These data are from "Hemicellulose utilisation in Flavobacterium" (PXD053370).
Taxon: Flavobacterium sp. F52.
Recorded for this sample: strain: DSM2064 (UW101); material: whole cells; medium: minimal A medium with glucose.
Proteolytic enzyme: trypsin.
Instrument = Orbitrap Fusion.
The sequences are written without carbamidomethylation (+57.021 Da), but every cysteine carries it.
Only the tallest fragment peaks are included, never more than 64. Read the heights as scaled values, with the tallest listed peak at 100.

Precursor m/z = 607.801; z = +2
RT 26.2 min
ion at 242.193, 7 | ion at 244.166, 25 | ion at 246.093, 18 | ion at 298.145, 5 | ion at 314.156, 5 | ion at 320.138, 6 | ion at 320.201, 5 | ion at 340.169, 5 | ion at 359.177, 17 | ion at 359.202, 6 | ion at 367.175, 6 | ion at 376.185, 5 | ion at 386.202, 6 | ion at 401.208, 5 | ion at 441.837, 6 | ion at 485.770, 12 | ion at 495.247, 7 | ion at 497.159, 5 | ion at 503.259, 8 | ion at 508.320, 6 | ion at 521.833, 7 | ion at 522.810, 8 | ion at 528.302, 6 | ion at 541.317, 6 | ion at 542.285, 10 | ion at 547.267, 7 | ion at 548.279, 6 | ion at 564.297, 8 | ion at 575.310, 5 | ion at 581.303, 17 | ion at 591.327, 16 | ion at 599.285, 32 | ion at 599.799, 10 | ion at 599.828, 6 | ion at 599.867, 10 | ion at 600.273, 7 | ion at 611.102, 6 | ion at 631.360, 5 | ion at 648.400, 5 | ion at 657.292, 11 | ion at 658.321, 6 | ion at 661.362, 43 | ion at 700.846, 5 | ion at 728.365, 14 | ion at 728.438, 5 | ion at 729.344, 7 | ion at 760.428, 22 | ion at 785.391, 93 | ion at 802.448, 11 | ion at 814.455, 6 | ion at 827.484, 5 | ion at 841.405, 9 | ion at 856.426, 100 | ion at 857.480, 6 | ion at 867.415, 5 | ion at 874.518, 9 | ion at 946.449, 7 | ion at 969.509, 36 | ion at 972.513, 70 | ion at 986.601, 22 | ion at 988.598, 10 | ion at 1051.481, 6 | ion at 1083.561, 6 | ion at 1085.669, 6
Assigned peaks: 581.303 -> y4, 728.365 -> y5, 785.391 -> y6, 856.426 -> y7, 969.509 -> y8, 1083.561 -> y9, 542.285 -> y9 2+, 246.093 -> b2, 359.177 -> b3, 401.208 -> y3-NH3, 1051.481 -> b9-NH3, 599.285 -> precursor-NH3 2+
Peptide call: MNIAGFYDRK 99%
Molecular formula: C54H83N15O15S
Calculated monoisotopic mass: 1213.5914 Da
Matched intensity: 41%
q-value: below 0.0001
Neutral mass: 1213.587 Da
Order not shown by the fragments: Y7-K10
Probably co-isolated: KVLIVAITSNR (2+, m/z 607.38): 661.362 -> y6, 760.428 -> y7, 986.601 -> y9, 1085.669 -> y10